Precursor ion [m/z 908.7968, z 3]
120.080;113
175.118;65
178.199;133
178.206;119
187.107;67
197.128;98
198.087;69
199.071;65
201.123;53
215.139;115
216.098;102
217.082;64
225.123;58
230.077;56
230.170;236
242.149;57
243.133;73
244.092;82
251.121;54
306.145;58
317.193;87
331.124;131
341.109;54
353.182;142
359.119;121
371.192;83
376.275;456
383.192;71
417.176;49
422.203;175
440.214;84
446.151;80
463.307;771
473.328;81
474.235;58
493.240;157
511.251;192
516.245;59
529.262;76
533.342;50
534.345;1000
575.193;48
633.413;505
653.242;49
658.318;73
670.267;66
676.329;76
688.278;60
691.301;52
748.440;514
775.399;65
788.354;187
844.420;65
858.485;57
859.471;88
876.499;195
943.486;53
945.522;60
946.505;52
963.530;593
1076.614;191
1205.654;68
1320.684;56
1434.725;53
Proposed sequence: EIQSAFVSVLSENDELSQDVASK(+229.16) (0.99)
Theoretical neutral mass: 2723.3704 Da; Mass error: -0.7 ppm; Bonds covered: 16 of 22; Species: Mus musculus; Residues the ladder does not order: E1-I2, S4-A5, S8-E12
Peak assignments: 120.080 (imm. F), 187.107 (internal-VS), 198.087 (internal-QS-H2O), 199.071 (internal-SE-H2O), 201.123 (internal-LS), 215.139 (a2), 216.098 (internal-QS), 217.082 (internal-SE), 225.123 (b2-H2O), 230.077 (internal-ND), 230.170 (cleaved tag), 242.149 (internal-IQ), 243.133 (b2), 244.092 (internal-EN), 306.145 (internal-SAF), 331.124 (internal-SEN), 341.109 (internal-END-H2O), 353.182 (b3-H2O), 359.119 (internal-END), 371.192 (b3), 376.275 (y1), 440.214 (b4-H2O), 446.151 (internal-SEND), 463.307 (y2), 511.251 (b5-H2O), 529.262 (b5), 534.345 (y3), 633.413 (y4), 658.318 (b6-H2O), 676.329 (b6), 748.440 (y5), 775.399 (b7), 844.420 (b8-H2O), 858.485 (y6-H2O), 859.471 (y6-NH3), 876.499 (y6), 943.486 (b9-H2O), 945.522 (y7-H2O), 946.505 (y7-NH3), 963.530 (y7), 1076.614 (y8), 1205.654 (y9), 1320.684 (y10), 1434.725 (y11)

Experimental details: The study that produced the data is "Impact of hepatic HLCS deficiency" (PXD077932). Sample source (organism): Mus musculus. Recorded for this sample: run type: fraction series; material: liver; genotype: Hlcs floxed; time: 24 h fasted; tmt mix: eGFP-injected control and iCre-injected Hlcs liver knockout; fraction: 19. Digested with trypsin. Recorded with HCD fragmentation (instrument: Orbitrap Fusion Lumos).